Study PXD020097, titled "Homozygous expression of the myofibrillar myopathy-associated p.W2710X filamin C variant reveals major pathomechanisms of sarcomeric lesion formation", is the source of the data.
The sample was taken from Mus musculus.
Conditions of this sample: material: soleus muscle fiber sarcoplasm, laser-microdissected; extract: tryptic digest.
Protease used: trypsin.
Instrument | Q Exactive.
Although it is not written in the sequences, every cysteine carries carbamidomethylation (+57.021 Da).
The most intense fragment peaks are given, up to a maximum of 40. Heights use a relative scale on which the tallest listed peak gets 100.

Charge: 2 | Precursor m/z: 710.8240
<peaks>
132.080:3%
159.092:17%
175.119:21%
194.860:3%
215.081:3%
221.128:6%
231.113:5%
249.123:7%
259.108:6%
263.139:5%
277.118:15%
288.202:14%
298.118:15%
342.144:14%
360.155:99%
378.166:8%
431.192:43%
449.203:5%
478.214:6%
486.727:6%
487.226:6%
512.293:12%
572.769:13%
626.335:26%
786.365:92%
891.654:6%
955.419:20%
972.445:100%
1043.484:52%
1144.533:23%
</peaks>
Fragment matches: imm W = 159.092, y1 = 175.119, a2 = 249.123, b2-H2O = 259.108, b2 = 277.118, y2 = 288.202, b3-H2O = 360.155, b3 = 378.166, b4-H2O = 431.192, b4 = 449.203, y7-NH3(2+) = 478.214, y7(2+) = 486.727, y7(2+) M+1 = 487.226, y4 = 512.293, y9(2+) = 572.769, y5 = 626.335, y6 = 786.365, y7-NH3 = 955.419, y7 = 972.445, y8 = 1043.484, y9 = 1144.533
Best hit: (fo)-TFTAWCNSHLR (very likely)
Modified residues: formylation on the N-terminus | Calculated monoisotopic mass: 1419.6354 Da | Precursor mass error: -1.4 ppm | Explained intensity: 91% | Cleavages seen: 8 of 10 | Observed mass: 1419.633 Da | Stretches of unproven order: T1-F2, S8-H9